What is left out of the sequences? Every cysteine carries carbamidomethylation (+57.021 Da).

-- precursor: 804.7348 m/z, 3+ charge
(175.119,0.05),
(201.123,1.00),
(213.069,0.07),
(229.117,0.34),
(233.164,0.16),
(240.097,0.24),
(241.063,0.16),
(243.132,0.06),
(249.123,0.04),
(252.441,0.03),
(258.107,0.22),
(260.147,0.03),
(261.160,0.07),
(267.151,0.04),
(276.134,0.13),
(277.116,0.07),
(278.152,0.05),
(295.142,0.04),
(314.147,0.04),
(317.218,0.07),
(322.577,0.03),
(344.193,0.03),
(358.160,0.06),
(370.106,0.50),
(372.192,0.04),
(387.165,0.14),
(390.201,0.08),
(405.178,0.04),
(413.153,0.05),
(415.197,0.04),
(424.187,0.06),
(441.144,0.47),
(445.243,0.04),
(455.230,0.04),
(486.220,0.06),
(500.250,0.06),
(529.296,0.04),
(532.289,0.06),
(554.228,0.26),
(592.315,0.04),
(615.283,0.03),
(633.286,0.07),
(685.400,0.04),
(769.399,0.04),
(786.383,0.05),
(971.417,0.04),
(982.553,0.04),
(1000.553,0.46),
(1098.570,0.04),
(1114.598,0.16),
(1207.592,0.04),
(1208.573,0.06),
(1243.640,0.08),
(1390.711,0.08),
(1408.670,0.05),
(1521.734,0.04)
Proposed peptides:
  DIEQFIEFFENPAFRPDGLK (confidence 99%)
PTMs: none
Molecular formula: C113H162N26O33
Monoisotopic mass: 2411.1798 Da
Error: +1.2 ppm
Matched intensity: 63%
Bond coverage: 12 of 19
Source protein: Elongator complex protein 3 (Elp3, Q9CZX0)
Residues: 297-316
Measured neutral mass: 2411.183 Da
Residues whose order the peaks leave open: D1-I2, I6-E7, P12-F14, P16-D17, G18-K20
Peaks accounted for:
(175.119,0.05) (?),
(201.123,1.00) (a2),
(213.069,0.07) (?),
(229.117,0.34) (b2),
(233.164,0.16) (int. FI-CO),
(240.097,0.24) (int. EQ-H2O),
(241.063,0.16) (?),
(243.132,0.06) (int. IE),
(249.123,0.04) (int. EF-CO),
(252.441,0.03) (?),
(258.107,0.22) (int. EQ),
(260.147,0.03) (?),
(261.160,0.07) (int. FI),
(267.151,0.04) (int. FF-CO),
(276.134,0.13) (int. QF),
(277.116,0.07) (int. EF),
(278.152,0.05) (?),
(295.142,0.04) (int. FF),
(314.147,0.04) (?),
(317.218,0.07) (y3),
(322.577,0.03) (?),
(344.193,0.03) (?),
(358.160,0.06) (b3),
(370.106,0.50) (?),
(372.192,0.04) (int. FIE-H2O),
(387.165,0.14) (int. EQF-H2O),
(390.201,0.08) (int. FIE),
(405.178,0.04) (int. EQF),
(413.153,0.05) (?),
(415.197,0.04) (?),
(424.187,0.06) (int. EFF),
(441.144,0.47) (?),
(445.243,0.04) (?),
(455.230,0.04) (?),
(486.220,0.06) (b4),
(500.250,0.06) (?),
(529.296,0.04) (y5),
(532.289,0.06) (?),
(554.228,0.26) (?),
(592.315,0.04) (?),
(615.283,0.03) (b5-H2O),
(633.286,0.07) (b5),
(685.400,0.04) (y6),
(769.399,0.04) (y13++),
(786.383,0.05) (?),
(971.417,0.04) (?),
(982.553,0.04) (y9-H2O),
(1000.553,0.46) (y9),
(1098.570,0.04) (?),
(1114.598,0.16) (y10),
(1207.592,0.04) (?),
(1208.573,0.06) (?),
(1243.640,0.08) (y11),
(1390.711,0.08) (y12),
(1408.670,0.05) (?),
(1521.734,0.04) (?)

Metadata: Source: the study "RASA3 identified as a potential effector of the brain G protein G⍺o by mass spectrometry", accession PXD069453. Sample source (organism): Mus musculus. Conditions of this sample: material: whole brain lysate immunoprecipitate; treatment: control IgG IP; extract: gel plug in-gel tryptic digest. Digestion enzyme: trypsin. Note that the data were acquired on Q Exactive Plus with HCD fragmentation.